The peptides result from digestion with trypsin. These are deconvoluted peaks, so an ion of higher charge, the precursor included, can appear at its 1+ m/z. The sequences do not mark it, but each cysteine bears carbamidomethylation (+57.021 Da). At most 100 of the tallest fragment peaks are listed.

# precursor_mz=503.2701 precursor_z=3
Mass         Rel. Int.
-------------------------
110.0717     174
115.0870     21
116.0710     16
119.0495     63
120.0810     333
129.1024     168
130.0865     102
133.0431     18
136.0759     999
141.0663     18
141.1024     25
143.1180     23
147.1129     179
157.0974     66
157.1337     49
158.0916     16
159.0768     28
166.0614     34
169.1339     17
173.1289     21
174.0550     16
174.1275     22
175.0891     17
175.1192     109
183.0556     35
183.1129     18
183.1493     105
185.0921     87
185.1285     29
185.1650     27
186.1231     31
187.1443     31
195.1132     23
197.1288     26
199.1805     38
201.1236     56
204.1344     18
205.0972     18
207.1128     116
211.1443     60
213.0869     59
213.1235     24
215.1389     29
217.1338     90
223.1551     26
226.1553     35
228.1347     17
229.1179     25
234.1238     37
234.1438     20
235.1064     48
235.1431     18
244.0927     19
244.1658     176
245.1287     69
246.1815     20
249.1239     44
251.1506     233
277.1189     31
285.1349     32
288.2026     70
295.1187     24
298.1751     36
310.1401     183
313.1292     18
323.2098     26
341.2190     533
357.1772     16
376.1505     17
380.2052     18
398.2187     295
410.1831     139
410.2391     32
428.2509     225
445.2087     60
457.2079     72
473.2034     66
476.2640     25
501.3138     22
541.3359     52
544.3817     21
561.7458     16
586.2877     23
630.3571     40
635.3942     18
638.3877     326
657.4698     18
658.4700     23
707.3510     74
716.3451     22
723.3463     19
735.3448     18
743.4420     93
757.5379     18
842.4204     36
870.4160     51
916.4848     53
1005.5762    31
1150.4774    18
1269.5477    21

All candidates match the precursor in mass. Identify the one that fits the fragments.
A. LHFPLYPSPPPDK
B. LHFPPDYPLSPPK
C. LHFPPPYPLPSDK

Selected: B, LHFPPDYPLSPPK.

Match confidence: near certain, 99%
Fragment ions: Y immonium (136.0759) | y3 (341.2190) | F immonium (120.0810) | y6 (638.3877) | b3 (398.2187) | b2 (251.1506) | y4 (428.2509) | PPD internal (310.1401) | y1 (147.1129) | y2 (244.1658) | H immonium (110.0717) | y1-H2O (129.1024) | PL-CO internal (183.1493) | y1-NH3 (130.0865) | FP-CO internal (217.1338) | SP internal (185.0921) | b6 (707.3510) | FPPD internal (457.2079) | FP internal (245.1287) | PPDY internal (473.2034) | SP-CO internal (157.0974) | PL internal (211.1443) | PD internal (213.0869) | LS internal (201.1236) | y8 (916.4848) | y5 (541.3359) | b7 (870.4160) | a7 (842.4204) | PLS internal (298.1751) | y2-H2O (226.1553) | HF internal (285.1349) | y4-H2O (410.2391) | a2 (223.1551) | y3-H2O (323.2098) | PDYPL internal (586.2877) | PP internal (195.1132) | LS-CO internal (173.1289) | b3-H2O (380.2052) | LS-H2O internal (183.1129) | PDY internal (376.1505)